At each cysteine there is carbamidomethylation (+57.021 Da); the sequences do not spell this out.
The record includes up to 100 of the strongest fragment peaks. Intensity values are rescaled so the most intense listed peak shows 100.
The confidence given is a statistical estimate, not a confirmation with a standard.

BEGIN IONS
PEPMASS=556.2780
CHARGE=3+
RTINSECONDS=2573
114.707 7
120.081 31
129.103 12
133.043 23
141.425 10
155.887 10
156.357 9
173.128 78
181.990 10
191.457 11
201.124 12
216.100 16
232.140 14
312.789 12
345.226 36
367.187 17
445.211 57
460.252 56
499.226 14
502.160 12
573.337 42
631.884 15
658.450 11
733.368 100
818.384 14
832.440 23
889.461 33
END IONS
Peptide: SITNTNFGVCLDLGR
How sure: 0.99
Mods: only the fixed ones | Formula: C70H115N21O24S | Monoisotopic mass: 1665.8145 Da | Matched intensity: 70% | Protein match: Colipase (CLPS, A0JNQ7) | Protein positions: 95-109 | Organism: Bos taurus | Measured neutral mass: 1665.812 Da | Residues whose order the peaks leave open: S1-I2, T3-F7, G14-R15
Peak annotations: immonium F at 120.08 | immonium C(cam) at 133.04 | a2 at 173.13 | b2 at 201.12 | int. TN at 216.10 | y2 at 232.14 | y3 at 345.23 | y6^2 at 367.19 | y4 at 460.25 | y5 at 573.34 | y6 at 733.37 | y7 at 832.44 | y8 at 889.46

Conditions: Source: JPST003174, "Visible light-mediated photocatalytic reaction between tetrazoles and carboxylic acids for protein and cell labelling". Proteolytic enzyme: trypsin. Fragmentation: HCD.